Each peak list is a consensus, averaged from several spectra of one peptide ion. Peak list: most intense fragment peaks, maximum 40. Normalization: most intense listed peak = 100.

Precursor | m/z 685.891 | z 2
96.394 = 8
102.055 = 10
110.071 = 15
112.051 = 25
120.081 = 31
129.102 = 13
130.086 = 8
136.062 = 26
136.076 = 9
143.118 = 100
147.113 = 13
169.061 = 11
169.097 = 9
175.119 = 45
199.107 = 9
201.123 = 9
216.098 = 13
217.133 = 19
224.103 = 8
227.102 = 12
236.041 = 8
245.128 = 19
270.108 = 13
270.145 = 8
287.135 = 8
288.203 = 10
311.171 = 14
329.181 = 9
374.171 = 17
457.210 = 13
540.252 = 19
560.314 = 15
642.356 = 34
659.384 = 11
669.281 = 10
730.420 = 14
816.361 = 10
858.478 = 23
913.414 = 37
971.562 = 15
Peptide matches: {"INTAIQAVGLNTR": 0.99}
Modified residues: none | Formula: C58H103N19O19 | Intensity explained: 27%
Ion assignments:
96.394 = 8 (?)
102.055 = 10 (?)
110.071 = 15 (?)
112.051 = 25 (?)
120.081 = 31 (?)
129.102 = 13 (?)
130.086 = 8 (?)
136.062 = 26 (?)
136.076 = 9 (?)
143.118 = 100 (?)
147.113 = 13 (?)
169.061 = 11 (?)
169.097 = 9 (?)
175.119 = 45 (y1)
199.107 = 9 (?)
201.123 = 9 (?)
216.098 = 13 (?)
217.133 = 19 (?)
224.103 = 8 (?)
227.102 = 12 (?)
236.041 = 8 (?)
245.128 = 19 (?)
270.108 = 13 (?)
270.145 = 8 (?)
287.135 = 8 (NTA internal)
288.203 = 10 (?)
311.171 = 14 (b3-H2O)
329.181 = 9 (b3)
374.171 = 17 (?)
457.210 = 13 (?)
540.252 = 19 (?)
560.314 = 15 (y5)
642.356 = 34 (y6-NH3)
659.384 = 11 (y6)
669.281 = 10 (?)
730.420 = 14 (y7)
816.361 = 10 (?)
858.478 = 23 (y8)
913.414 = 37 (?)
971.562 = 15 (y9)

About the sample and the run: The sample comes from Escherichia coli. Peptides were fragmented with HCD.